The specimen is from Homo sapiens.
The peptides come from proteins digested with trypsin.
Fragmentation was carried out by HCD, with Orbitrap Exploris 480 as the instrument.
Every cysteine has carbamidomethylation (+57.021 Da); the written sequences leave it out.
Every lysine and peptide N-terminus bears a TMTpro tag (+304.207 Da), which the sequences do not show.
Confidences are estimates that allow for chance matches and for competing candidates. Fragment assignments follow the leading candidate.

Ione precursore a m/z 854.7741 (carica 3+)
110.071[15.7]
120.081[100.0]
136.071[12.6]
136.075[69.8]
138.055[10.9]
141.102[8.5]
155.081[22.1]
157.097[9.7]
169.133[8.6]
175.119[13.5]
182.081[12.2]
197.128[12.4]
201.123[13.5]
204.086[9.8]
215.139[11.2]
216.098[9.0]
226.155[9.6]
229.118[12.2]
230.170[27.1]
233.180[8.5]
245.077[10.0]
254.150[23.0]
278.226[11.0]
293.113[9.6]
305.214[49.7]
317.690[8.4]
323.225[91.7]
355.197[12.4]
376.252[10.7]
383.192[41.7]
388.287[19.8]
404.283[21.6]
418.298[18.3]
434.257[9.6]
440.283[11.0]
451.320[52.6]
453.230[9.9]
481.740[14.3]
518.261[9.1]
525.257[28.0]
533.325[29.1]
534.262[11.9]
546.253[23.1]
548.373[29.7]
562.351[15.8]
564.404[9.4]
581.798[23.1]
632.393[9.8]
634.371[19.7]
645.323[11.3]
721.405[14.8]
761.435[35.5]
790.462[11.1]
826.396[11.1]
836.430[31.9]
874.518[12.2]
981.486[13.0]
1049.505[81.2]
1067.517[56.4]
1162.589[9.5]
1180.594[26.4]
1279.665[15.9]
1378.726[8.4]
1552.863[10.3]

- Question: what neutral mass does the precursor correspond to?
  M = (m/z − 1.00728) × 3 = 2561.300 Da.

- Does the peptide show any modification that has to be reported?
  Modifications to report: none.

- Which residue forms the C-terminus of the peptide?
  Y, that is, tyrosine.

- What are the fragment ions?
  136.075 → Y immonium
182.081 → y1
254.150 → int. PGV
305.214 → whole tag
355.197 → int. TPGV
383.192 → int. PGVE
434.257 → b1
533.325 → b2
546.253 → int. PGVEY
634.371 → b3
645.323 → int. PGVEYV
721.405 → b4
826.396 → y7
836.430 → b5
1049.505 → b8-H2O
1067.517 → b8
1162.589 → b9-H2O
1180.594 → b9
1279.665 → b10
1378.726 → b11

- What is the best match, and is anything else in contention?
  EVTSDSGSIVVSGLTPGVEYVY (near certain)

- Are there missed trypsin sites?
  Count: 0.

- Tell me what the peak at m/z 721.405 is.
  Identity of m/z 721.405: b4 - the first 4 residues (EVTS), charge 1+.

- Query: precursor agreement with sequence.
  Calculated m/z 854.7764 implies an error of -2.7 ppm.